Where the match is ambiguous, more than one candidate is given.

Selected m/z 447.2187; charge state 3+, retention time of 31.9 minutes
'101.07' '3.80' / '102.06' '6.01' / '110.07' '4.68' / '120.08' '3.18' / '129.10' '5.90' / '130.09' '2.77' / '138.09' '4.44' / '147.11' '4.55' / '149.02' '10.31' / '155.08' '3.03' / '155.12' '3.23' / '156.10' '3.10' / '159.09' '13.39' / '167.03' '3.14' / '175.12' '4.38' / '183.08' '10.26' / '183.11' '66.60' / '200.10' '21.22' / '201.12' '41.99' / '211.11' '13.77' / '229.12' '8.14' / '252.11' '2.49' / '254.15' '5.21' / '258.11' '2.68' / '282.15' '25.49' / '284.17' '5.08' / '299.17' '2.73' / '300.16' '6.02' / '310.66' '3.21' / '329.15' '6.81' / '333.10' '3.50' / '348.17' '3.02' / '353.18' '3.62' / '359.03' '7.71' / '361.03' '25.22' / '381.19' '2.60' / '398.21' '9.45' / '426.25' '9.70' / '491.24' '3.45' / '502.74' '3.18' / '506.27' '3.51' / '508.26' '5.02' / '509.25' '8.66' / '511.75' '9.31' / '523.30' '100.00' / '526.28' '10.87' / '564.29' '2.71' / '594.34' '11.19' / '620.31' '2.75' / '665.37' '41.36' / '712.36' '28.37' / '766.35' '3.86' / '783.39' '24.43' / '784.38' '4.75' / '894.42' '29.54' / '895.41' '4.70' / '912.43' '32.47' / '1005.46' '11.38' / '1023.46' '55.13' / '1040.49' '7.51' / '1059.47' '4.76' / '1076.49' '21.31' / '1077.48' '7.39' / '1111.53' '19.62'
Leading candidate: EVAQEAWQNHK, probability 0.99
Molecular formula: C58H86N18O19
Bond coverage: 9 of 10
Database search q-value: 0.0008
Source protein: Ubiquitin carboxyl-terminal hydrolase 11 (USP11, P51784)
Position in protein: 437-447
Species: Homo sapiens
Measured neutral mass: 1338.634 Da
Residues whose order the peaks leave open: E1-V2
Identified fragments:
y1: 147.11
y2: 284.17
y3: 398.21
y4: 526.28
y5: 712.36
y6: 783.39
y7: 912.43
y8: 1040.49
y9: 1111.53
b2: 229.12
b3: 300.16
y1-H2O: 129.10
y1-NH3: 130.09
y3-NH3: 381.19
y4-H2O: 508.26
y4-NH3: 509.25
y5-NH3²⁺: 348.17
y7-H2O: 894.42
y7-NH3: 895.41
y8-NH3: 1023.46
y8-H2O²⁺: 511.75
b2-H2O: 211.11
b3-H2O: 282.15
a1: 102.06
a2: 201.12
AQ internal: 200.10
NH internal: 252.11
QE internal: 258.11
VAQ internal: 299.17
AQE internal: 329.15
immonium Q: 101.07
immonium H: 110.07
immonium W: 159.09

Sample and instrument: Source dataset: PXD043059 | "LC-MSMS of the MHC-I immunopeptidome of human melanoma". Derived from Homo sapiens. Conditions of this sample: extract: MHC class I immunoprecipitated peptides. The analysis was done without digesting the sample with a protease. Which instrument? orbitrap.